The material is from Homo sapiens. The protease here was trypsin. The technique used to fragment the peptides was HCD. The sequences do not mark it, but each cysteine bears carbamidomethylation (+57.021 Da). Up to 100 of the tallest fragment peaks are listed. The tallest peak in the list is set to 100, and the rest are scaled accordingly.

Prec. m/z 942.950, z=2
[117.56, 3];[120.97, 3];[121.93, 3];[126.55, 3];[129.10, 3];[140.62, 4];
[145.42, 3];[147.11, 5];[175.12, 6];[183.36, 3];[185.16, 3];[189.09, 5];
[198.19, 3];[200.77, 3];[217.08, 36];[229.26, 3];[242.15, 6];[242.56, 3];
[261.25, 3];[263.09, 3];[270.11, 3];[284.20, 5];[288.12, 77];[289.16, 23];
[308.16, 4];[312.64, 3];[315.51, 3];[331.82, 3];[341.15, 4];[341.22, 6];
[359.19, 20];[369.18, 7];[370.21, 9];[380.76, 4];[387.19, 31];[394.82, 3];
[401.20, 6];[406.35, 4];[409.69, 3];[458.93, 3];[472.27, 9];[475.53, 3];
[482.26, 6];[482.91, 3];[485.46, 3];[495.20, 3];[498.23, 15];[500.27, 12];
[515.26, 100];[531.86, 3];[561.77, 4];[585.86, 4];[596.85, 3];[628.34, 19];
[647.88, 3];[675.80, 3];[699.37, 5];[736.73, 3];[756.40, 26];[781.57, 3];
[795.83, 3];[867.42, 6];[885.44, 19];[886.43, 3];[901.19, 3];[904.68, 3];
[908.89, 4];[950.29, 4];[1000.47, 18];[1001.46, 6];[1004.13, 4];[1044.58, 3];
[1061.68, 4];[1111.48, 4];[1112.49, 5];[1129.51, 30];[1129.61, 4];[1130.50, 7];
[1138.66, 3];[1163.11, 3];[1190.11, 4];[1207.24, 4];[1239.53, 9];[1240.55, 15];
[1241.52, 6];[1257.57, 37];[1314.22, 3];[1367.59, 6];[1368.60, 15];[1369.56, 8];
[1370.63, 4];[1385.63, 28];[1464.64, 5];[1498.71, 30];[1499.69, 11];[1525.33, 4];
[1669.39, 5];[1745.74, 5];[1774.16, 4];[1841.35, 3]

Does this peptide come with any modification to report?
No.

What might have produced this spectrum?
  SEAVLQQEDEGALPENR (firm)

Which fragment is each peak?
175.12 = y1 +R; 289.16 = y2 +N; 515.26 = y4 +PE; 699.37 = y6 +AL; 1385.63 = y12; 1498.71 = y13 +L; 217.08 = b2 +SE; 288.12 = b3 +A; 387.19 = b4 +V; 500.27 = b5 +L; 756.40 = b7 +QQ; 885.44 = b8 +E; 1000.47 = b9 +D; 1257.57 = b12 +EGA; 1370.63 = b13 +L; 498.23 = y4-NH3; 1368.60 = y12-NH3; 270.11 = b3-H2O; 369.18 = b4-H2O; 482.26 = b5-H2O; 867.42 = b8-H2O; 1111.48 = b10-H2O; 1112.49 = b10-NH3; 189.09 = a2; 359.19 = a4; 472.27 = a5; 242.15 = internal LQ; 284.20 = internal AVL; 341.15 = internal PEN; 341.22 = internal VLQ; 370.21 = internal LQQ

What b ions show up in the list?
b2, b3, b4, b5, b7, b8, b9, b12 and b13.

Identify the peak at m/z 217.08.
The signal at m/z 217.08 is annotated b2: the first 2 residues (SE), charge 1+.